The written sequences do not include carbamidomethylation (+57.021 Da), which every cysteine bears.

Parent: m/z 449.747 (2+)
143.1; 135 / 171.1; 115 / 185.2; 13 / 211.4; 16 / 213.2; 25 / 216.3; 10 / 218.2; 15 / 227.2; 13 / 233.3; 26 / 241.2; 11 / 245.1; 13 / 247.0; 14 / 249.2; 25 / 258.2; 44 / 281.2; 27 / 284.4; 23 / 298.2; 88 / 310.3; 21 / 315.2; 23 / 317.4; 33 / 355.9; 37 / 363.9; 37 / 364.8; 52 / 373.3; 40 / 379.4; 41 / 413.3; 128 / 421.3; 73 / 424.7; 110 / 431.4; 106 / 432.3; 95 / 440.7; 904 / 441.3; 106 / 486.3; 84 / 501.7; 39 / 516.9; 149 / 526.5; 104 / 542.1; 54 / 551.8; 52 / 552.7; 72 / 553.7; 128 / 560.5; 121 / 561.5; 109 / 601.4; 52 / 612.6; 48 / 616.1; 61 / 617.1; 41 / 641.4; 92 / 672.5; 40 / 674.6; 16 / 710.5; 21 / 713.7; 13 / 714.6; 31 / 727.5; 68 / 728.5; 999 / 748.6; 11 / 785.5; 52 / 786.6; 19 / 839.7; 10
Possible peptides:
#1 GISDIDLR[+10.0083]	99%
Modified residues: a heavy SILAC label on R8
Calculated monoisotopic mass: 897.4795 Da
Intensity explained: 61%
Bonds covered: 7 of 7
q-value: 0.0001
Source protein: 65 kDa membrane protein (NWMN_1872, A6QIG2)
Protein's organism: Staphylococcus aureus
Residues the ladder does not order: none
Assigned peaks:
143.1; 135 <a2> / 171.1; 115 <b2> / 185.2; 13 <y1> / 211.4; 16 <unassigned> / 213.2; 25 <unassigned> / 216.3; 10 <unassigned> / 218.2; 15 <unassigned> / 227.2; 13 <unassigned> / 233.3; 26 <unassigned> / 241.2; 11 <unassigned> / 245.1; 13 <unassigned> / 247.0; 14 <unassigned> / 249.2; 25 <unassigned> / 258.2; 44 <b3> / 281.2; 27 <y2-NH3> / 284.4; 23 <unassigned> / 298.2; 88 <y2> / 310.3; 21 <unassigned> / 315.2; 23 <unassigned> / 317.4; 33 <unassigned> / 355.9; 37 <unassigned> / 363.9; 37 <unassigned> / 364.8; 52 <y6^2> / 373.3; 40 <b4> / 379.4; 41 <unassigned> / 413.3; 128 <y3> / 421.3; 73 <y7^2> / 424.7; 110 <unassigned> / 431.4; 106 <unassigned> / 432.3; 95 <unassigned> / 440.7; 904 <p-H2O^2> / 441.3; 106 <unassigned> / 486.3; 84 <b5> / 501.7; 39 <unassigned> / 516.9; 149 <unassigned> / 526.5; 104 <y4> / 542.1; 54 <unassigned> / 551.8; 52 <unassigned> / 552.7; 72 <unassigned> / 553.7; 128 <unassigned> / 560.5; 121 <unassigned> / 561.5; 109 <unassigned> / 601.4; 52 <b6> / 612.6; 48 <unassigned> / 616.1; 61 <unassigned> / 617.1; 41 <unassigned> / 641.4; 92 <y5> / 672.5; 40 <unassigned> / 674.6; 16 <unassigned> / 710.5; 21 <y6-H2O> / 713.7; 13 <unassigned> / 714.6; 31 <unassigned> / 727.5; 68 <unassigned> / 728.5; 999 <y6> / 748.6; 11 <unassigned> / 785.5; 52 <unassigned> / 786.6; 19 <unassigned> / 839.7; 10 <unassigned>

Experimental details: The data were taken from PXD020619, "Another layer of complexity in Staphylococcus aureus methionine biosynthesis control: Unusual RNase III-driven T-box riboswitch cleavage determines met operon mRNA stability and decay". Taxon: Staphylococcus aureus subsp. aureus str. Newman. Recorded for this sample: strain: Newman; material: cells; medium: chemically defined medium without methionine; treatment: methionine addition after methionine deprivation; dose: 10 mM methionine. Proteins were digested with trypsin. MS2 resolution: low (0.5 m/z tolerance).